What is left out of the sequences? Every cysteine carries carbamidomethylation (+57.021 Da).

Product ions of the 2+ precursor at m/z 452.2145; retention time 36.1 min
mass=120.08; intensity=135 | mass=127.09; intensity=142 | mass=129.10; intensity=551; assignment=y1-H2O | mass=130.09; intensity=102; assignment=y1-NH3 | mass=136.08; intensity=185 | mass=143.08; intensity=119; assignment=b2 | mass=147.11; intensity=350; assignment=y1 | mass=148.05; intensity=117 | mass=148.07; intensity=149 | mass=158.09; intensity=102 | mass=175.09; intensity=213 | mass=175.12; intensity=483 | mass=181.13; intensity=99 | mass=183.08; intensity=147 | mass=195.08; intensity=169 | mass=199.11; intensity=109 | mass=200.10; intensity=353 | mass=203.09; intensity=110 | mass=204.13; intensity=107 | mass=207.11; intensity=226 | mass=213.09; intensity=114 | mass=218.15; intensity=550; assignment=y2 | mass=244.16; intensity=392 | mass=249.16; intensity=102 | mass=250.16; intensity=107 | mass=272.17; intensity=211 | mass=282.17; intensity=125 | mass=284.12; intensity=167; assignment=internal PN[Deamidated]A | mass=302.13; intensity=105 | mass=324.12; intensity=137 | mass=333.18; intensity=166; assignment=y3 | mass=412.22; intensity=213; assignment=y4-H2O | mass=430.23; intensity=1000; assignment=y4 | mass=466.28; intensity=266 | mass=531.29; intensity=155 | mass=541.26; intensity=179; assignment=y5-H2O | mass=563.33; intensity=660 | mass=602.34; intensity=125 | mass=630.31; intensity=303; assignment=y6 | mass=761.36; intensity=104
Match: AAMAEPN[Deamidated]AK
Estimated probability: 0.99
Could also be: none close
PTMs: deamidation on N7
Elemental formula: C37H62N10O14S
Share of listed intensity explained: 40%
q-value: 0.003
Protein match: Squalene monooxygenase (SQLE, Q14534)
Protein's organism: Homo sapiens
Order not shown by the fragments: A4-E5

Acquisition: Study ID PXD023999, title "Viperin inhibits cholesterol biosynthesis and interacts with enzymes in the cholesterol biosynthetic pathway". Species: Homo sapiens. Sample conditions: strain: HEK293T; material: cells; genotype: 3x-FLAG-viperin overexpression; treatment: anti-FLAG pull-down; extract: anti-FLAG immunoprecipitation. Protease: trypsin. Data were collected with HCD fragmentation on Orbitrap Fusion.